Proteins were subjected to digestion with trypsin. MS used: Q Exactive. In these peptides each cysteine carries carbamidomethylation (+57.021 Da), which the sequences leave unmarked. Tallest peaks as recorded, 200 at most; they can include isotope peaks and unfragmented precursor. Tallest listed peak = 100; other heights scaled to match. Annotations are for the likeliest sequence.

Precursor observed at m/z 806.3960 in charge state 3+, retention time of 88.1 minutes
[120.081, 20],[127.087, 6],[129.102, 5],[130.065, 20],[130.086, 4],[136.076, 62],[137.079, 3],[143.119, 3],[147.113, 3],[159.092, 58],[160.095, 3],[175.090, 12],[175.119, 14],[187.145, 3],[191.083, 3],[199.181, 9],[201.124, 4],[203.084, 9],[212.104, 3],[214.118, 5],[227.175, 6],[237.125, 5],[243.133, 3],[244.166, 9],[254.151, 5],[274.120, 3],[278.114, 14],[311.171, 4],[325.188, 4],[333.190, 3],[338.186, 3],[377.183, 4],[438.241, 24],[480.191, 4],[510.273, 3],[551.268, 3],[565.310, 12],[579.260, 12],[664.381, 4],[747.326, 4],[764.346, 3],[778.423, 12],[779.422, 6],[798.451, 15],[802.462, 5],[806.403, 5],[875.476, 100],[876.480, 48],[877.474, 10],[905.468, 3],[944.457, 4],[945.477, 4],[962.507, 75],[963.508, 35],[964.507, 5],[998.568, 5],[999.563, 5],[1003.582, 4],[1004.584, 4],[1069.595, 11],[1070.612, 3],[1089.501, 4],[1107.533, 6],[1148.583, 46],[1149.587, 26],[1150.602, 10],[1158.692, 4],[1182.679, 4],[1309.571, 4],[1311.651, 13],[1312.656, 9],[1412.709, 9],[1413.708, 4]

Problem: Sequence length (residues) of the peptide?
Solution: Residues: 21.

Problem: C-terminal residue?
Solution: That is arginine (R).

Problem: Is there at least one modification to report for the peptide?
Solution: No modifications to list.

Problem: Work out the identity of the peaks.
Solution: 136.076 = imm. Y, 137.079 = imm. Y isotope, 159.092 = imm. W, 160.095 = imm. W isotope, 175.090 = a2, 175.119 = y1, 203.084 = b2, 212.104 = internal PN, 214.118 = internal NV, 274.120 = internal WS, 278.114 = internal YN, 311.171 = internal PNV, 338.186 = y2, 377.183 = internal YNV, 438.241 = y7^2, 480.191 = b4, 551.268 = a5, 565.310 = y4, 579.260 = b5, 664.381 = y5, 764.346 = b7, 778.423 = y6, 779.422 = y6 isotope, 875.476 = y7, 876.480 = y7 isotope, 945.477 = y8-17, 962.507 = y8, 963.508 = y8 isotope, 964.507 = y8 2nd isotope, 1089.501 = b11-17, 1148.583 = y9, 1149.587 = y9 isotope, 1311.651 = y10, 1312.656 = y10 isotope, 1412.709 = y11, 1413.708 = y11 isotope

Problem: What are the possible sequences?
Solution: AMYNVGQAGLTYWSPNVNIYR - almost certain, 99%

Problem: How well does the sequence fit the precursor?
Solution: We calculate m/z 806.3951, so the error is +1.1 ppm.

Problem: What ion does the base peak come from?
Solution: It is y7 at m/z 875.476: the last 7 residues (PNVNIYR), charge 1+.